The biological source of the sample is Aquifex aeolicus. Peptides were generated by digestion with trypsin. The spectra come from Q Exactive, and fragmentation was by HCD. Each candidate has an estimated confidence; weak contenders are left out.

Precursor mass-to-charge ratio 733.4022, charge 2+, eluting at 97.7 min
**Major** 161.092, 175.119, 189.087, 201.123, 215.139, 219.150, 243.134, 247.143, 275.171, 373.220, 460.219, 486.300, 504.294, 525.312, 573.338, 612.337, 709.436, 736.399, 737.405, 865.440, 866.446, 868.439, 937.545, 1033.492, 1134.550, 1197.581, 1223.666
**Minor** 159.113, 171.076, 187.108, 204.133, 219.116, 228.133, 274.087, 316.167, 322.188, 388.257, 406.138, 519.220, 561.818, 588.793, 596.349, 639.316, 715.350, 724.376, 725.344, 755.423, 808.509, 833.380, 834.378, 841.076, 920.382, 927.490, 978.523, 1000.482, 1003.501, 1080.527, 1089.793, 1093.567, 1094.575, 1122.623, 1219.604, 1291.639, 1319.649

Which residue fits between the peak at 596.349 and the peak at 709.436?
The step is 113.087; leucine or isoleucine (L/I) has residue mass 113.084 and matches it.

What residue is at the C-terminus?
Lysine [K].

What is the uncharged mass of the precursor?
1464.790 Da, found by subtracting 1.00728 from the m/z and multiplying the difference by 2.

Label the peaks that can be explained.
[(187.108, "y2-NH3"), (204.133, "y2"), (215.139, "a2"), (243.134, "b2"), (275.171, "y3"), (322.188, "internal LAH"), (388.257, "y4"), (525.312, "y5"), (561.818, "y11(2+)"), (596.349, "y6"), (612.337, "y12(2+)"), (709.436, "y7"), (808.509, "y8"), (937.545, "y9"), (1122.623, "y11"), (1223.666, "y12")]

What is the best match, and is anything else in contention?
LETGQEVLAHIAGK (high)

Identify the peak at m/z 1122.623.
The peak at m/z 1122.623 is the ion y11, which here means the last 11 residues (GQEVLAHIAGK), charge 1+.

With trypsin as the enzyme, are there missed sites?
Count: 0.